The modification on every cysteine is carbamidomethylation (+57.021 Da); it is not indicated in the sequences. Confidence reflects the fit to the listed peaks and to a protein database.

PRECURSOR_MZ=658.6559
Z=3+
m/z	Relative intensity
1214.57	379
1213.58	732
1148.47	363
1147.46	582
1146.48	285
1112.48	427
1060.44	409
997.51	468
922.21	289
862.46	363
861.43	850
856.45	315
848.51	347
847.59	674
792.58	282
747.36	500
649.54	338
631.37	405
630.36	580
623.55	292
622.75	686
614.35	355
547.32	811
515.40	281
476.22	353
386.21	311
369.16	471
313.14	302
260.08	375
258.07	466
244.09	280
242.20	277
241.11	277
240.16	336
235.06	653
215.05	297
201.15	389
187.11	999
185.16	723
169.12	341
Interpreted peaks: 185.16: y1, 235.06: a2, 313.14: y2, 476.22: y3, 547.32: y4, 614.35: b10²⁺, 747.36: y6, 792.58: y13²⁺, 856.45: y14²⁺, 861.43: y7, 862.46: y7+i, 922.21: y15²⁺, 997.51: y8, 1112.48: y9, 1213.58: y10, 1214.57: y10+i
Putative peptide: MMQEQITDK[+8.0142]NSLAYQR[+10.0083] [0.99]
Modifications: a heavy SILAC label on K9 and a heavy SILAC label on R16
Chemical formula: C69[13C]12H134N18[15N]6O28S2
Backbone bonds with an ion: 12 of 15
From protein: Pre-mRNA-splicing factor CWC22 homolog (CWC22, Q9HCG8)
Residues: 141-156
Protein's organism: Homo sapiens
Precursor neutral mass: 1972.946 Da

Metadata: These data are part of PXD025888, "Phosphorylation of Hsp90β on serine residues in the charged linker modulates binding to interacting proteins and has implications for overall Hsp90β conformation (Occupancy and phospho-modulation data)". Sample from Homo sapiens. The peptides were measured on Orbitrap Fusion. The fragment scans are low resolution (about ±0.5 m/z).